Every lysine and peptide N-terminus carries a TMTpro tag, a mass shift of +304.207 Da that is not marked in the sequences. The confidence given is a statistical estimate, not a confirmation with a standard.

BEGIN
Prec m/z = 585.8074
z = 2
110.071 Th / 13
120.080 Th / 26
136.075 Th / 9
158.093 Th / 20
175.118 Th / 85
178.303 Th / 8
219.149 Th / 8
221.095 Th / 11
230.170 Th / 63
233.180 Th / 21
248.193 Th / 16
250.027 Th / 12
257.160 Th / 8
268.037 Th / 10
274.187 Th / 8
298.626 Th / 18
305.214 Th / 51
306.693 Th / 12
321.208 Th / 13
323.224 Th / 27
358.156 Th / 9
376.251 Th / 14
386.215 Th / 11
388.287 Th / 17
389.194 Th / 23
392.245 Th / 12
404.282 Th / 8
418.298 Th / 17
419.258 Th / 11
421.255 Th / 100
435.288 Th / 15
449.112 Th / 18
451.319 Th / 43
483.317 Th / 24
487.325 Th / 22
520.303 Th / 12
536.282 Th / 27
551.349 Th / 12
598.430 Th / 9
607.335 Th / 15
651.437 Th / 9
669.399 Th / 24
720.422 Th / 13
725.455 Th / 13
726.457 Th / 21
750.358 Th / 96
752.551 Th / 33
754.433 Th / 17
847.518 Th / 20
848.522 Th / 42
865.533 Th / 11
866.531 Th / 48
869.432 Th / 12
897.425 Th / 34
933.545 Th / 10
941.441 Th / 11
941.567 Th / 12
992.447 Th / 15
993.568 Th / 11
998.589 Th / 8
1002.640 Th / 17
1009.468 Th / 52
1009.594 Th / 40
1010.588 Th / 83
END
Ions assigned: {"120.08": "Imm-F", "158.09": "y1-17", "175.12": "y1", "257.16": "y2-17", "274.19": "y2", "305.21": "tag ion", "419.26": "b1", "421.26": "y3", "536.28": "y4", "607.34": "a3", "750.36": "b4", "869.43": "a5", "897.43": "b5"}
Putative IDs:
1) NSEDFVR, probability 99%
Chemical formula: C44[13C]7H80N12[15N]2O17; Theoretical neutral mass: 1169.6001 Da; Precursor error: +0.1 ppm; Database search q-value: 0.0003; Source protein: TBC domain-containing protein kinase-like protein (Tbck, Q8BM85); Protein positions: 801-807; Protein's organism: Mus musculus; Measured neutral mass: 1169.600 Da

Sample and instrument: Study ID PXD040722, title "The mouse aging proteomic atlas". Organism of origin: Mus musculus. Conditions of this sample: strain: C57BL/6J; genotype: wild type; mixed in run: ages 6, 15, 24 and 30 months. Proteolysis: trypsin. The instrument was Orbitrap Fusion Lumos.